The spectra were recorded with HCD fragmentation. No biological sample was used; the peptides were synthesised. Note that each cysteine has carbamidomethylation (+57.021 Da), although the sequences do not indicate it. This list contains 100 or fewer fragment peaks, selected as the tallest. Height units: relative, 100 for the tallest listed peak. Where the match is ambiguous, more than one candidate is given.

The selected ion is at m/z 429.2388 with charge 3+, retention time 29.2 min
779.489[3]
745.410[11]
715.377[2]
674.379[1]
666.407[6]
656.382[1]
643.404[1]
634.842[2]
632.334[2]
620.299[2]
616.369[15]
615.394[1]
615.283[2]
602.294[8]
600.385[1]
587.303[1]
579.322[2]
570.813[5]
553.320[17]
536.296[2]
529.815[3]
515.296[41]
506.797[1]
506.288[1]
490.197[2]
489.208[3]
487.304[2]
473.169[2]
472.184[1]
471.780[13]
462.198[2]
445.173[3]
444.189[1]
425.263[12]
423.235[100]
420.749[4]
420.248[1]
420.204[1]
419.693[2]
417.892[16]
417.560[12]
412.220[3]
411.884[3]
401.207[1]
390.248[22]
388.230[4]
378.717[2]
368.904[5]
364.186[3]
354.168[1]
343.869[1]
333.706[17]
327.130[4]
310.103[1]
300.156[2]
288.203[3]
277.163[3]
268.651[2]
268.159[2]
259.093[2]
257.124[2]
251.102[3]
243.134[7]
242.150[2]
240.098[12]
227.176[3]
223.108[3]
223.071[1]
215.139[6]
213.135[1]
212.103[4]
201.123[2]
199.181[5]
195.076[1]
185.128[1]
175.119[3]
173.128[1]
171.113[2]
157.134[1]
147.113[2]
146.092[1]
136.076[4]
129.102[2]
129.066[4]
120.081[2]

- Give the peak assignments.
  175.12,y1+
288.20,y2+
425.26,y3+
213.14,y3++
553.32,y4+
277.16,y4++
666.41,y5+
333.71,y5++
779.49,y6+
390.25,y6++
471.78,y7++
515.30,y8++
343.87,y8+++
579.32,y9++
257.12,b2+
620.30,b5+
536.30,y4-NH3+
268.65,y4-NH3++
506.29,y8-H2O++
570.81,y9-NH3++
240.10,b2-NH3+
327.13,b3-NH3+
489.21,b4-H2O+
490.20,b4-NH3+
602.29,b5-H2O+
715.38,b6-H2O+
423.24,parent-H2O+++
199.18,int. LI-CO
223.11,int. SY-CO
227.18,int. LI
242.15,int. IQ
251.10,int. SY
364.19,int. SYL
136.08,imm Y

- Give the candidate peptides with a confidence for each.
  1. QQSYLIQHLR, probability 99%